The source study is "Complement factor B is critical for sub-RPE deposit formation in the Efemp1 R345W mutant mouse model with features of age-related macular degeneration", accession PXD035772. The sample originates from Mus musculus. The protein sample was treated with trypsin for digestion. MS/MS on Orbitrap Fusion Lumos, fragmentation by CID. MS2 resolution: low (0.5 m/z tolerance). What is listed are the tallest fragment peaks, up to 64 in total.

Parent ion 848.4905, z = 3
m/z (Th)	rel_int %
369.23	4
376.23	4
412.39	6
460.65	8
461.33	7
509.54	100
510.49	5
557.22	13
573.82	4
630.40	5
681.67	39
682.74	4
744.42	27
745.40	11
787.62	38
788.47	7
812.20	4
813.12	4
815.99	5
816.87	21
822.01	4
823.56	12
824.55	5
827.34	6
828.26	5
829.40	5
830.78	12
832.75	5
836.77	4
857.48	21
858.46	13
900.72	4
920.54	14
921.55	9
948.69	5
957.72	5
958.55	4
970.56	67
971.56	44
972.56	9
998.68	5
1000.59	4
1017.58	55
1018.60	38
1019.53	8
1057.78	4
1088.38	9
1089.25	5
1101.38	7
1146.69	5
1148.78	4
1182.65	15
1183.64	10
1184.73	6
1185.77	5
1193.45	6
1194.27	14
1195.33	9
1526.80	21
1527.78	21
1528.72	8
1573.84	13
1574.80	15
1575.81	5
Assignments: y(3) at 369.23, y(7)²⁺ at 509.54, y(8)²⁺ at 573.82, b(4) at 630.40, y(11)²⁺ at 681.67, b(5) at 744.42, b(5)+i at 745.40, y(13)²⁺ at 787.62, y(5) at 823.56, y(5)+i at 824.55, b(6) at 857.48, b(6)+i at 858.46, y(6) at 920.54, y(6)+i at 921.55, y(16)²⁺ at 957.72, b(7) at 970.56, b(7)+i at 971.56, y(7)-NH3 at 1000.59, y(7) at 1017.58, y(7)+i at 1018.60, y(18)²⁺ at 1057.78, b(17)²⁺ at 1088.38, y(8) at 1146.69, b(9) at 1182.65, b(9)+i at 1183.64, b(13) at 1526.80, b(13)+i at 1527.78, y(13) at 1573.84, y(13)+i at 1574.80
Top hit: [TMT6plex]-LSSLNIIPDSGAEPPPK[TMT6plex]PPR
Certainty: 99%
Could also be: nothing close
Modified residues: a TMT 6/10/11-plex tag on the N-terminus and a TMT 6/10/11-plex tag on K17
Calculated monoisotopic mass: 2542.4525 Da
Bond coverage: 11 of 19
From protein: [F-actin]-monooxygenase MICAL1 (Mical1, Q8VDP3)
Protein positions: 800-819
Taxon: Mus musculus
Observed mass: 2542.450 Da
Order taken from the database: L1-S2, S3-L4, P8-D9, S10-A12, P16-K17, P18-R20